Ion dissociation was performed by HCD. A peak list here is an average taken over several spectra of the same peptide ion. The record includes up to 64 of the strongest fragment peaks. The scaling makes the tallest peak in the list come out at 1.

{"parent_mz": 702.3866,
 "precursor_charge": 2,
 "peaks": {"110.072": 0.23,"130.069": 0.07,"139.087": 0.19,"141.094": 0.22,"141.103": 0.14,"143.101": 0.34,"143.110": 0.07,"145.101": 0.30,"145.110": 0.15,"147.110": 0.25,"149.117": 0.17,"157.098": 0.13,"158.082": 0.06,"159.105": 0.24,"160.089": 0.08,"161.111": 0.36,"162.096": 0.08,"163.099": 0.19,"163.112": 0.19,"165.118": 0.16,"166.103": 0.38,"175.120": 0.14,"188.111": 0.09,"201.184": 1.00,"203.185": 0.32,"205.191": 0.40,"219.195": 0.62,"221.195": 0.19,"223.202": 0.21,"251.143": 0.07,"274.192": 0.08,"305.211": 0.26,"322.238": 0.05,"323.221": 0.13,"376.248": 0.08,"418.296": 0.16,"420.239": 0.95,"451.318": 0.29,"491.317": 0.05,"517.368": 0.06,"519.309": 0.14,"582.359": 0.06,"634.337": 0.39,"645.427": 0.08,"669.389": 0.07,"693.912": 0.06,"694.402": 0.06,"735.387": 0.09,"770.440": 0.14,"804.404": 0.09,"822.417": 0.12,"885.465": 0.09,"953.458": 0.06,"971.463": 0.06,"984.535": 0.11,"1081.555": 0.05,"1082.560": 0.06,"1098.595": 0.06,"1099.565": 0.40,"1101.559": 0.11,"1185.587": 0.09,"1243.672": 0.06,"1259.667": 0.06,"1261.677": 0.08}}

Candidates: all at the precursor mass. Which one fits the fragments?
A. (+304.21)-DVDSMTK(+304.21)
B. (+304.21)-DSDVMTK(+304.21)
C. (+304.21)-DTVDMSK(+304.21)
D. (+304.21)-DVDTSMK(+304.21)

D, i.e. (+304.21)-DVDTSMK(+304.21). Tally of matched b and y ions: 8 for A, 4 for B, 6 for C and 12 for D.

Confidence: 99%
Fragment matches: 451.318 [y1] | 582.359 [y2] | 669.389 [y3] | 770.440 [y4] | 885.465 [y5] | 984.535 [y6] | 420.239 [b1] | 519.309 [b2] | 634.337 [b3] | 735.387 [b4] | 822.417 [b5] | 953.458 [b6] | 804.404 [b5-H2O] | 491.317 [a2] | 305.211 [tag ion]